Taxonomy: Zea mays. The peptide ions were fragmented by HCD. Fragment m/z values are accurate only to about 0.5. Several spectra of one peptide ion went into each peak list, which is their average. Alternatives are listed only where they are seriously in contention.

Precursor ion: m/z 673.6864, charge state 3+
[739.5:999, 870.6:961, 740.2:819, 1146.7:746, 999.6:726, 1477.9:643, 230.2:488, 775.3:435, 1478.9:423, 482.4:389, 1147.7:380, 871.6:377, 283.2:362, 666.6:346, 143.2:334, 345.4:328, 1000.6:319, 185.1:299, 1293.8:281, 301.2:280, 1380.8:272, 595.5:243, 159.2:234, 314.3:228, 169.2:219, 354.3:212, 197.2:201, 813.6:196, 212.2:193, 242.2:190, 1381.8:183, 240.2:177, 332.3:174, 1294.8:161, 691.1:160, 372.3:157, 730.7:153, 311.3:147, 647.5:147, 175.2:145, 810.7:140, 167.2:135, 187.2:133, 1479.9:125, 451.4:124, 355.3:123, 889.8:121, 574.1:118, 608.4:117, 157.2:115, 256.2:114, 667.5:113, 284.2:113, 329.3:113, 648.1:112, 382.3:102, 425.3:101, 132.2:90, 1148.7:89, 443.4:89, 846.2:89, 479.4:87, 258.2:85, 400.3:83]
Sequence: AAVSAAAPSFFEGFALHGIR
Conf.: 99%
Not ruled out: none
Modified residues: none | Bond coverage: 17 of 19 | Order not shown by the fragments: G18-I19
Labelled peaks: 143.2 = b2; 157.2 = y1-H2O; 175.2 = y1; 242.2 = b3; 311.3 = b4-H2O; 329.3 = b4; 345.4 = y3; 382.3 = b5-H2O; 400.3 = b5; 443.4 = a6; 482.4 = y4; 574.1 = y10++; 595.5 = y5; 647.5 = y11++; 666.6 = y6; 667.5 = y6 isotope; 691.1 = y12++; 730.7 = y13-H2O++; 739.5 = y13++; 775.3 = y14++; 810.7 = y15++; 813.6 = y7; 846.2 = y16++; 870.6 = y8; 871.6 = y8 isotope; 889.8 = y17++; 999.6 = y9; 1000.6 = y9 isotope; 1146.7 = y10; 1147.7 = y10 isotope; 1293.8 = y11; 1294.8 = y11 isotope; 1380.8 = y12; 1381.8 = y12 isotope; 1477.9 = y13; 1478.9 = y13 isotope